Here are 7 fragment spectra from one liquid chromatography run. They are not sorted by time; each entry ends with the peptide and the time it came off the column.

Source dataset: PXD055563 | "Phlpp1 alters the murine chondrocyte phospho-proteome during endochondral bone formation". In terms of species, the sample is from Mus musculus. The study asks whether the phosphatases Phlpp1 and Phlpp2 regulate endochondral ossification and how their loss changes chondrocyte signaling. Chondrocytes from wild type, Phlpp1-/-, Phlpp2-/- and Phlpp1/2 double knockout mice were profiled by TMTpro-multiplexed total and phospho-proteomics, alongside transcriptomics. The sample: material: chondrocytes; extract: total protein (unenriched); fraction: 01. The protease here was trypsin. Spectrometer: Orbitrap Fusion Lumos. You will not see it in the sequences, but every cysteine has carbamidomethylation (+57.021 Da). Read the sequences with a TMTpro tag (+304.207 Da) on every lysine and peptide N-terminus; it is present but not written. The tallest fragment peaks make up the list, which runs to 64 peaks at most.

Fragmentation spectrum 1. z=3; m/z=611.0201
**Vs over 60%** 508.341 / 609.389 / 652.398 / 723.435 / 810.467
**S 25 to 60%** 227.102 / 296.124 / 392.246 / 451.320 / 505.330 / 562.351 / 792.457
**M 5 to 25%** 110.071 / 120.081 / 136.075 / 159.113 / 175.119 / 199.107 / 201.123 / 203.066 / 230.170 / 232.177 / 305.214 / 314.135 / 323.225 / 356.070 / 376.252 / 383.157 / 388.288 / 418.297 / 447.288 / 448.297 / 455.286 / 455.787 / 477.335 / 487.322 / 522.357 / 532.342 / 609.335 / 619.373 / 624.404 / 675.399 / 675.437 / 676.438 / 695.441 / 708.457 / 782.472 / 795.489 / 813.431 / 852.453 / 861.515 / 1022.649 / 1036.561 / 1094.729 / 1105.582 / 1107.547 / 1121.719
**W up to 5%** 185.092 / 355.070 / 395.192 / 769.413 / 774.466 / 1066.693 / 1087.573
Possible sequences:
1. SIFASPESVTGK - 0.99
Marked peaks:
mz,ion
451.320,y1 +K
508.341,y2 +G
609.389,y3 +T
708.457,y4 +V
795.489,y5 +S
392.246,b1 +S
505.330,b2 +I
652.398,b3 +F
723.435,b4 +A
810.467,b5 +S
1036.561,b7 +PE
487.322,b2-H2O
792.457,b5-H2O
1105.582,b8-H2O
477.335,a2
624.404,a3
695.441,a4
782.472,a5
185.092,internal-SP
199.107,internal-PE-CO
201.123,internal-VT
227.102,internal-PE
296.124,internal-SPE-H2O
314.135,internal-SPE
120.081,imm F
305.214,intact tag
Recorded at 85.6 min

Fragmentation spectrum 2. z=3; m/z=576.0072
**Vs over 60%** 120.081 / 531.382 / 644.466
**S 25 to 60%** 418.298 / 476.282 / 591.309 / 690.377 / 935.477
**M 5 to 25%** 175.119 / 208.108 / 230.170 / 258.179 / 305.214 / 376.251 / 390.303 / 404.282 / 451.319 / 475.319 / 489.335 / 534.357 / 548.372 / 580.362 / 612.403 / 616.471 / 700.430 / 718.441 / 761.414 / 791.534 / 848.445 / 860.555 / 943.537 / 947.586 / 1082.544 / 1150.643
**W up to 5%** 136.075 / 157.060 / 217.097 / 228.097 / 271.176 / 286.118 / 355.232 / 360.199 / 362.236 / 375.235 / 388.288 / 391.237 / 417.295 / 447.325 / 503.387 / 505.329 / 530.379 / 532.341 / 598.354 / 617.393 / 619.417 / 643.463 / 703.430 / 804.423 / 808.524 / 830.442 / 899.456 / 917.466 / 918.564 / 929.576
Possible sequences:
1. LLLFSSAVDTSIR - 0.99
Marked peaks:
mz,ion
175.119,y1 +R
375.235,y3 +SI
476.282,y4 +T
591.309,y5 +D
690.377,y6 +V
761.414,y7 +A
848.445,y8 +S
935.477,y9 +S
1082.544,y10 +F
418.298,b1 +L
531.382,b2 +L
644.466,b3 +L
791.534,b4 +F
271.176,y2-NH3
830.442,y8-H2O
917.466,y9-H2O
860.555,b5-H2O
947.586,b6-H2O
390.303,a1
503.387,a2
616.471,a3
120.081,imm F
305.214,intact tag
Recorded at 115.4 min

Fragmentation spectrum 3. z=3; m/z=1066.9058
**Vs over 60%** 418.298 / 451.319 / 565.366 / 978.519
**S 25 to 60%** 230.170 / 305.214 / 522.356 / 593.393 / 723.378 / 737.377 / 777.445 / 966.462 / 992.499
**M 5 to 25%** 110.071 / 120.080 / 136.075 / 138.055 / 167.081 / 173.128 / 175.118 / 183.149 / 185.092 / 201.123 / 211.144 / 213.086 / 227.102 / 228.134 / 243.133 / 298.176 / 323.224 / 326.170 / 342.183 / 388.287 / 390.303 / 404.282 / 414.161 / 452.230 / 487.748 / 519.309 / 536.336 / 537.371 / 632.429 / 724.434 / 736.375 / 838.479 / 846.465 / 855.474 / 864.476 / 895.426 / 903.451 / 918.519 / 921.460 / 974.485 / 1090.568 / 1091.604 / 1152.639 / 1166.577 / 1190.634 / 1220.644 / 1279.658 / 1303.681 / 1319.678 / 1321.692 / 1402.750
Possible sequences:
1. LFPDSNLETVLNNDGLSPLMMAAK - 0.99
Marked peaks:
mz,ion
451.319,y1 +K
522.356,y2 +A
593.393,y3 +A
724.434,y4 +M
855.474,y5 +M
1152.639,y8 +SPL
418.298,b1 +L
565.366,b2 +F
777.445,b4 +PD
864.476,b5 +S
978.519,b6 +N
1091.604,b7 +L
1220.644,b8 +E
1321.692,b9 +T
846.465,b5-H2O
1303.681,b9-H2O
1402.750,b10-H2O
390.303,a1
537.371,a2
167.081,internal-SP-H2O
173.128,internal-TV-CO
183.149,internal-PL-CO
185.092,internal-SP
201.123,internal-TV
211.144,internal-PL
213.086,internal-PD
228.134,internal-NL
243.133,internal-LE
298.176,internal-LSP
342.183,internal-PLM
414.161,internal-PDSN
120.080,imm F
305.214,intact tag
Recorded at 128.8 min

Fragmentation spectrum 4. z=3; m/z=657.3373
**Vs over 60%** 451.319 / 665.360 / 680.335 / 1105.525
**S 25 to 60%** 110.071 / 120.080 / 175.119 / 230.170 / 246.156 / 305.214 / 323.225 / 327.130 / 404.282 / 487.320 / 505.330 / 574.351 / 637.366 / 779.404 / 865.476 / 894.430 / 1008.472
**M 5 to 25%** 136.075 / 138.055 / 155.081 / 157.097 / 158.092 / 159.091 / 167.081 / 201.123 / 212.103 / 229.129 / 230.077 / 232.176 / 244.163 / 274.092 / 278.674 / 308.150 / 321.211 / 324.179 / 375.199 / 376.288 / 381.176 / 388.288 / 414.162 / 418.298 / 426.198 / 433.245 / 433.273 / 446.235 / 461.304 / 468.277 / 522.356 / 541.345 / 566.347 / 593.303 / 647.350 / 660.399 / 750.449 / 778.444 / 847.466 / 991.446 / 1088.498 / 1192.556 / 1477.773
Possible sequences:
1. VTCISPNDVSFAEAR - 0.99
Marked peaks:
mz,ion
175.119,y1 +R
246.156,y2 +A
375.199,y3 +E
446.235,y4 +A
593.303,y5 +F
680.335,y6 +S
779.404,y7 +V
894.430,y8 +D
1008.472,y9 +N
1105.525,y10 +P
1192.556,y11 +S
404.282,b1 +V
505.330,b2 +T
665.360,b3 +C
778.444,b4 +I
865.476,b5 +S
158.092,y1-NH3
229.129,y2-NH3
991.446,y9-NH3
1088.498,y10-NH3
487.320,b2-H2O
647.350,b3-H2O
847.466,b5-H2O
376.288,a1
637.366,a3
750.449,a4
201.123,internal-IS
212.103,internal-PN
230.077,internal-ND
327.130,internal-PND
414.162,internal-SPND
426.198,internal-PNDV
120.080,imm F
305.214,intact tag
Recorded at 83.1 min

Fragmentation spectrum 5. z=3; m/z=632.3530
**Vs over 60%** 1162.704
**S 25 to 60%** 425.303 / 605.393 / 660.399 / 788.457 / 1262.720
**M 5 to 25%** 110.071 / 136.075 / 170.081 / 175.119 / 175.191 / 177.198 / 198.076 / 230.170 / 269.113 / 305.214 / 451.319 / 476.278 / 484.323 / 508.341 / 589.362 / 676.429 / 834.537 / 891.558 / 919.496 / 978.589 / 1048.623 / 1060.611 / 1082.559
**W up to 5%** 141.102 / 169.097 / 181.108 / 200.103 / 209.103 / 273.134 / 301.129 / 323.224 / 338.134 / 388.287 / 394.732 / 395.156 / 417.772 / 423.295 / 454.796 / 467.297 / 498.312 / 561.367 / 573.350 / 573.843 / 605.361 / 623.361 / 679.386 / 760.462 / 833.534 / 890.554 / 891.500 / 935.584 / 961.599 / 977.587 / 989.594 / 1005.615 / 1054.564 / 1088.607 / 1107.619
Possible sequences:
1. GNIAQMYHAPGK - 0.99
Marked peaks:
mz,ion
451.319,y1 +K
508.341,y2 +G
605.393,y3 +P
676.429,y4 +A
476.278,b2 +GN
589.362,b3 +I
660.399,b4 +A
788.457,b5 +Q
919.496,b6 +M
1082.559,b7 +Y
561.367,a3
760.462,a5
891.500,a6
1054.564,a7
110.071,imm H
136.075,imm Y
305.214,intact tag
Recorded at 64.5 min

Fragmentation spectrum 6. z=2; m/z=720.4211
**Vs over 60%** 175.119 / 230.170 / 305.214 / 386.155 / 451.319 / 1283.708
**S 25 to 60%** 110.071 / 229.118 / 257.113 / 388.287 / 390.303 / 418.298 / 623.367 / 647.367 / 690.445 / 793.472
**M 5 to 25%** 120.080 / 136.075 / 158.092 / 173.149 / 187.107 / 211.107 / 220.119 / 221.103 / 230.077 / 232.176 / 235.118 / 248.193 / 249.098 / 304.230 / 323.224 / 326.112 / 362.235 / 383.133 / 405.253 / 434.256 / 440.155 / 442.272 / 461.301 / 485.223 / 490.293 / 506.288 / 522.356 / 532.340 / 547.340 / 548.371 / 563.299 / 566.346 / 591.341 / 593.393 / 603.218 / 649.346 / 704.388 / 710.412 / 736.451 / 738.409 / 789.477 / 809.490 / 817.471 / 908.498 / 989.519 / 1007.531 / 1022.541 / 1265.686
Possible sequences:
1. INDGIGDK - 0.99
Marked peaks:
mz,ion
451.319,y1 +K
566.346,y2 +D
623.367,y3 +G
736.451,y4 +I
793.472,y5 +G
908.498,y6 +D
1022.541,y7 +N
418.298,b1 +I
532.340,b2 +N
647.367,b3 +D
704.388,b4 +G
817.471,b5 +I
989.519,b7 +GD
390.303,a1
789.477,a5
305.214,intact tag
Recorded at 62.8 min

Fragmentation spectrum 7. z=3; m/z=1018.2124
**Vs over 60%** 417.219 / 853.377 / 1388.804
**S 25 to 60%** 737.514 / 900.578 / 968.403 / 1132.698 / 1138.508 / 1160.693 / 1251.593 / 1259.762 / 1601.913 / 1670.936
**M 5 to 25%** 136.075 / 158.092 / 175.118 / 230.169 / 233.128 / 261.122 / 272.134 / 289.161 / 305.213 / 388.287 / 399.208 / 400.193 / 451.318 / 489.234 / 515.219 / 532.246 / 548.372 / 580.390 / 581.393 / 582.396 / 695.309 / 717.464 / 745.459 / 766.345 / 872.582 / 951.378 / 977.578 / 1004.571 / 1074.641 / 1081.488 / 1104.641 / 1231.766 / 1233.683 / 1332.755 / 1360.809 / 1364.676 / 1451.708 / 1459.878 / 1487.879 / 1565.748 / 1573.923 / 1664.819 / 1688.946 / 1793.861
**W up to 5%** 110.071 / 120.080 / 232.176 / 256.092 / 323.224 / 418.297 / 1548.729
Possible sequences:
1. KYPYVEVNSILGIDSAYDQNR - 0.99
Marked peaks:
mz,ion
175.118,y1 +R
289.161,y2 +N
417.219,y3 +Q
532.246,y4 +D
695.309,y5 +Y
766.345,y6 +A
853.377,y7 +S
968.403,y8 +D
1081.488,y9 +I
1138.508,y10 +G
1251.593,y11 +L
1364.676,y12 +I
1451.708,y13 +S
1565.748,y14 +N
1664.819,y15 +V
1793.861,y16 +E
737.514,b1 +K
900.578,b2 +Y
1160.693,b4 +PY
1259.762,b5 +V
1388.804,b6 +E
1487.879,b7 +V
1601.913,b8 +N
1688.946,b9 +S
158.092,y1-NH3
272.134,y2-NH3
399.208,y3-H2O
400.193,y3-NH3
515.219,y4-NH3
951.378,y8-NH3
1548.729,y14-NH3
1670.936,b9-H2O
872.582,a2
1132.698,a4
1231.766,a5
1360.809,a6
1459.878,a7
1573.923,a8
233.128,internal-YP-CO
261.122,internal-YP
489.234,internal-PYVE
136.075,imm Y
305.213,intact tag
Recorded at 104.6 min